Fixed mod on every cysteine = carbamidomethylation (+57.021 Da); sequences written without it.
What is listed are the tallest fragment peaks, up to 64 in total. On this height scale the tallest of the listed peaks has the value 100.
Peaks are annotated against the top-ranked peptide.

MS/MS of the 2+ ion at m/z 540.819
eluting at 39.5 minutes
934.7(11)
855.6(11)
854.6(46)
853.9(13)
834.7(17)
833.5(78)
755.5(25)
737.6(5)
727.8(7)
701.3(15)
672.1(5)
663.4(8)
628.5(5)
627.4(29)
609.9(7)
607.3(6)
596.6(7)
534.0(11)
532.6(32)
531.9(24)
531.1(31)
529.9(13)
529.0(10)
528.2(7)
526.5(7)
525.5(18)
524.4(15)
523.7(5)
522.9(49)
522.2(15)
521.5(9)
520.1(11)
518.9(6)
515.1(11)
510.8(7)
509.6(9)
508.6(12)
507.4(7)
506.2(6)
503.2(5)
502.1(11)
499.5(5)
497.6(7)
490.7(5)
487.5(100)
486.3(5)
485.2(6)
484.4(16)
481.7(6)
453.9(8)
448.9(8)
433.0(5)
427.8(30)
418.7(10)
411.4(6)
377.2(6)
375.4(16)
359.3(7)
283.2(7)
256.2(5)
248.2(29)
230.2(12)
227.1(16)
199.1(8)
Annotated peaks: y(2) (248.2), y(3) (377.2), y(5) (627.4), y(6) (755.5), y(7) (854.6), y(7)(2+) (427.8), y(8)(2+) (484.4), b(2) (227.1), b(7) (833.5), b(8) (934.7), y(2)-18 (230.2), y(3)-18 (359.3), y(6)-18 (737.6), b(5)-17 (524.4), a(2) (199.1), y(5) iso1 (628.5), b(7) iso1 (834.7), y(7) iso1 (855.6)
Candidate sequences: {"LIVKSYETK": "confident"}
Mods: none | Backbone bonds with an ion: 7 of 8 | Protein match: N-terminal acetyltransferase A complex auxiliary subunit NAA15 (NAA15, Q8VZM1) | Protein's organism: Arabidopsis thaliana | Residues the ladder does not order: S5-Y6

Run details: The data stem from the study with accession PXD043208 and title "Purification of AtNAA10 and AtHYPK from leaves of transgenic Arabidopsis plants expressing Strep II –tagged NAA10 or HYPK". Sampled organism(s): Arabidopsis thaliana. Sample details: material: leaf; time: 6 weeks after germination; medium: soil, short-day; extract: Strep-Tactin XT affinity pull-down eluate. Digest: trypsin. Instrument: Q Exactive HF (fragmentation by CID). Low-resolution MS/MS; allow 0.5 m/z on fragment masses.